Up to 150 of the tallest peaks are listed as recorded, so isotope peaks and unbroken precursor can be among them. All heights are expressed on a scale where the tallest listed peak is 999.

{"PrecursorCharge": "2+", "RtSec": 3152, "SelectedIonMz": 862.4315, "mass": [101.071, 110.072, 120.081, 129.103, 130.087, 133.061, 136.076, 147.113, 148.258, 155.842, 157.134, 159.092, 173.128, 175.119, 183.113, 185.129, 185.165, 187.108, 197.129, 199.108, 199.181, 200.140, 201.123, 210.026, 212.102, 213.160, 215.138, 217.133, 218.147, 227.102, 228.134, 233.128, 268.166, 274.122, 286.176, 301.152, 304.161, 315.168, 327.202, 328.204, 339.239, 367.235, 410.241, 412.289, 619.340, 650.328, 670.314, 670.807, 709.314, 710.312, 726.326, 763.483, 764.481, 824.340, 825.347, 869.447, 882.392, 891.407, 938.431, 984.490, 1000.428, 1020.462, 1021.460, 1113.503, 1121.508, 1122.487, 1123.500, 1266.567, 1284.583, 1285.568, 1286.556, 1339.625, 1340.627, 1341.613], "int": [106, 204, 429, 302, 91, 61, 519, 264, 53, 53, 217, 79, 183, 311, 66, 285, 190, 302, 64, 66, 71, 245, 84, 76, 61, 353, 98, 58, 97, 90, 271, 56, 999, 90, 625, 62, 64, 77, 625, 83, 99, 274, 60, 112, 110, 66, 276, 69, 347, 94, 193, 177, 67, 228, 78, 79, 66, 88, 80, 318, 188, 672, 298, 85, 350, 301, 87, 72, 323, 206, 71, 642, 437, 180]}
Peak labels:
- y(1) +R, 175.119
- y(2) +E, 304.161
- y(5) +EFE, 709.314
- y(6) +N[Deamidated], 824.340
- y(8) +PV, 1020.462
- y(9) +T, 1121.508
- y(10) +Y, 1284.583
- b(2) +VL, 213.160
- b(3) +N, 327.202
- y(10)-H2O, 1266.567
- a(2), 185.165
- immonium F, 120.081
- immonium Y, 136.076
- b(3) 13C, 328.204
- y(5) 13C, 710.312
- y(6) 13C, 825.347
- y(8) 13C, 1021.460
Best match: VLNLYTPVN[Deamidated]EFEER (confident, 99%)
Taxon: Mus musculus | Neutral mass: 1722.848 Da

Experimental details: Source organism: Mus musculus. Sample conditions: material: brain lysate; extract: RNA pulldown eluate (biotin elution). Proteins were cut into peptides with trypsin. The mass spectrometer was Q Exactive HF.